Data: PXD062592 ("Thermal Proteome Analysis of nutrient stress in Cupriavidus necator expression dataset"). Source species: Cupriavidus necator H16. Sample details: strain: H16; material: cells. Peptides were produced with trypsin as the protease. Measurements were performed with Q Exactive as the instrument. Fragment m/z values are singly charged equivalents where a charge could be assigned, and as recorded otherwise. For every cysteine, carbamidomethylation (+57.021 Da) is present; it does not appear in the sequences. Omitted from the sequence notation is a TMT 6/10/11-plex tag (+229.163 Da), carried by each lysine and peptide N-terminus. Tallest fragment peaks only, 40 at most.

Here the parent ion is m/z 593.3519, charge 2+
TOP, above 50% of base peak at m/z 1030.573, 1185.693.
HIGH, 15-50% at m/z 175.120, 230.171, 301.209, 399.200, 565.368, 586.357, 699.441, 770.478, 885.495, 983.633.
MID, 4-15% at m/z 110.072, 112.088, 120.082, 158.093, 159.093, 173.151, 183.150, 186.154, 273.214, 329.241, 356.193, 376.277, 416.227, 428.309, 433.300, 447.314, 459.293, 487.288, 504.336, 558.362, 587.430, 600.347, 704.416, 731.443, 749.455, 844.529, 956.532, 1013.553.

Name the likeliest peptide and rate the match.
AWVLAPGSR
Conf.: confident, 99%

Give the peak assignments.
1185.693 [parent] | 230.171 [tag ion] | 301.209 [b1] | 399.200 [y4-NH3] | 586.357 [b3] | 175.120 [y1] | 699.441 [b4] | 885.495 [y8] | 770.478 [b5] | 487.288 [b2] | 273.214 [a1] | 416.227 [y4] | 600.347 [y6] | 558.362 [a3] | 459.293 [a2] | 112.088 [R-NH3 immonium] | 159.093 [W immonium] | 158.093 [y1-NH3]

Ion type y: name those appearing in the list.
y1, y4, y6 and y8.

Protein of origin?
DUF853 domain-containing protein (H16_A0917, Q0KD58), residues 377 to 385.